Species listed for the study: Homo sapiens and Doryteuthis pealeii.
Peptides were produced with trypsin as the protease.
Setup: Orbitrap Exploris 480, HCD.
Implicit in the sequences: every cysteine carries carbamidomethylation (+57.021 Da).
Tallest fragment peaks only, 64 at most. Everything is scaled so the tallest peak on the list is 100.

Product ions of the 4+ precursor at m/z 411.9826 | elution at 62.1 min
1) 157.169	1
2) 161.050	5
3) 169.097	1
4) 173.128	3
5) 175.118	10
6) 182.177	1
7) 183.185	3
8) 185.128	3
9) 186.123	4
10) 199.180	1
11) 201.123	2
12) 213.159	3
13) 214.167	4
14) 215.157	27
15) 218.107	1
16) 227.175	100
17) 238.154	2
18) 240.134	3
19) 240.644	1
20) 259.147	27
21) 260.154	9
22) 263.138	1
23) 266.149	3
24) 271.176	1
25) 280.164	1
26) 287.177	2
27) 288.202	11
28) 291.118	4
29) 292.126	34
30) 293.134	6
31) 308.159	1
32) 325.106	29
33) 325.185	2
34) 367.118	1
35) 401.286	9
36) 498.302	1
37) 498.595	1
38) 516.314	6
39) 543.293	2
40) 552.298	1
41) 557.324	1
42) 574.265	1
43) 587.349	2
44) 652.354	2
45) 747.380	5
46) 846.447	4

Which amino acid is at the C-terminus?
Arginine, R.

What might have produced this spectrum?
NVKSLEKVCADLIR (prob. 0.99)

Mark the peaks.
175.118 (y1), 186.123 (a2), 271.176 (y2-NH3), 288.202 (y2), 325.185 (b3-NH3), 401.286 (y3), 498.302 (y4-H2O), 516.314 (y4), 543.293 (y9-H2O++), 552.298 (y9++), 587.349 (y5), 652.354 (y11++), 747.380 (y6), 846.447 (y7)

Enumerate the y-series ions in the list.
y1, y2, y3, y4, y5, y6, y7, y9 and y11.